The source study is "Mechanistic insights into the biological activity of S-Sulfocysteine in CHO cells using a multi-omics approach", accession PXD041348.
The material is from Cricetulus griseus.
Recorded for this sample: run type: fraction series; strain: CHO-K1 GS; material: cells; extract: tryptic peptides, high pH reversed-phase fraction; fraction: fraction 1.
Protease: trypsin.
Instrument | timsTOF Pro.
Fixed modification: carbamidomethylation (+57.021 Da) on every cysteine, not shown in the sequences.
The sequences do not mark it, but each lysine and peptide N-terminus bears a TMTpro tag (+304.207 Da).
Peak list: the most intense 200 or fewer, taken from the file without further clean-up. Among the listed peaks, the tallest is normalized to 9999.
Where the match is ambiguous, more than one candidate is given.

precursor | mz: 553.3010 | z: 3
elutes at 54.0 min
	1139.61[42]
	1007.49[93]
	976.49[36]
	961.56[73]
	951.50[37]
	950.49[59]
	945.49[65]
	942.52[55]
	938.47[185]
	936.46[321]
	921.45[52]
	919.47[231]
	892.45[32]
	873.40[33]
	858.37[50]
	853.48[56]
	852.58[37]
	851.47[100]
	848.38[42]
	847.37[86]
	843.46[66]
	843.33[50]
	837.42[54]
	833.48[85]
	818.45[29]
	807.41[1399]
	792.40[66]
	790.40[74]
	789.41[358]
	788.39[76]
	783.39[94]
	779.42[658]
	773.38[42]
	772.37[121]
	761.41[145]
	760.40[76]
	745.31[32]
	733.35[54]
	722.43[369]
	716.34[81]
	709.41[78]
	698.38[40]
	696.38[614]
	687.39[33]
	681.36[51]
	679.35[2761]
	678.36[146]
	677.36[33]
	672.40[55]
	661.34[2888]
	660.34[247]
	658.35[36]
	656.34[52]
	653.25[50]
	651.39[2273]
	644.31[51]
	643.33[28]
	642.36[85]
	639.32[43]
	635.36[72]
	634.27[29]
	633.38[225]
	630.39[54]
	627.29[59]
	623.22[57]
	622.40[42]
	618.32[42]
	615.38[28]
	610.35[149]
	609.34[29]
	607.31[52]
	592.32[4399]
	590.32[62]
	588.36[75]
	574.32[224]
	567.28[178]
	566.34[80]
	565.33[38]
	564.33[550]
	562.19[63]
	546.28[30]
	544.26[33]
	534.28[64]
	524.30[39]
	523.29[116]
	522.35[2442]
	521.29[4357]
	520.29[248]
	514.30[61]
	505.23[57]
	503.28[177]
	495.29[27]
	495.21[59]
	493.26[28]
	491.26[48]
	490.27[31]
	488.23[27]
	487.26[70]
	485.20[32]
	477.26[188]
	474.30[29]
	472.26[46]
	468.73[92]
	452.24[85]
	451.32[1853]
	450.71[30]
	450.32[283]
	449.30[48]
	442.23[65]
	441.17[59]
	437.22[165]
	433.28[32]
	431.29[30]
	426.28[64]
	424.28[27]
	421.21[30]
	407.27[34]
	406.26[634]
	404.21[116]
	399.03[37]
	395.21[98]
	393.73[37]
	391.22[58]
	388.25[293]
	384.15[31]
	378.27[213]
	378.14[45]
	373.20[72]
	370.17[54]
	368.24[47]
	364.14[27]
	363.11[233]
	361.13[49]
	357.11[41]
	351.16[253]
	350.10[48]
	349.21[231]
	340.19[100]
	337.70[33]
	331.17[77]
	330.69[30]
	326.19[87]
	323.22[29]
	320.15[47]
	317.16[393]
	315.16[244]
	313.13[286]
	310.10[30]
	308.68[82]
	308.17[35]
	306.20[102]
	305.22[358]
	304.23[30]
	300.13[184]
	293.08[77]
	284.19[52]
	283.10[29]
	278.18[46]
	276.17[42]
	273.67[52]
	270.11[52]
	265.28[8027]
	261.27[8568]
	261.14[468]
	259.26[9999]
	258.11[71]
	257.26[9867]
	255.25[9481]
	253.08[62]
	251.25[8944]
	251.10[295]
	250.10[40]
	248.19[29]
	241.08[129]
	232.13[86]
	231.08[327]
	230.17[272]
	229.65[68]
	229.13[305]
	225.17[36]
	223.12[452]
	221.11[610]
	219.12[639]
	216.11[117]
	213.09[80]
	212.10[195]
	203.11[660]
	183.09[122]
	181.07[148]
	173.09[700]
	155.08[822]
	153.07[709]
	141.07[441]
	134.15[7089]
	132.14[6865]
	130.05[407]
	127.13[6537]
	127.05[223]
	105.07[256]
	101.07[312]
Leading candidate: TDASQEAEAK (very high)
Modifications: only the fixed ones
Formula: C57[13C]14H118N14[15N]4O26
Monoisotopic mass: 1656.8816 Da
Precursor mass error: -0.2 ppm
Intensity explained: 36%
Bonds covered: 9 of 9
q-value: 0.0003
Precursor neutral mass: 1656.881 Da
Order not shown by the fragments: none
Annotated peaks: 451.32 (y1+ +K) | 522.35 (y2+ +A) | 722.43 (y4+ +AE) | 851.47 (y5+ +E) | 490.27 (y6++ +Q) | 406.26 (b1+ +T) | 521.29 (b2+ +D) | 592.32 (b3+ +A) | 679.35 (b4+ +S) | 807.41 (b5+ +Q) | 936.46 (b6+ +E) | 1007.49 (b7+ +A) | 503.28 (b2-H2O+) | 574.32 (b3-H2O+) | 661.34 (b4-H2O+) | 789.41 (b5-H2O+) | 378.27 (a1+) | 564.33 (a3+) | 779.42 (a5+) | 101.07 (Imm-Q) | 127.13 (tag reporter) | 132.14 (tag reporter) | 134.15 (tag reporter) | 407.27 (b1+ iso1)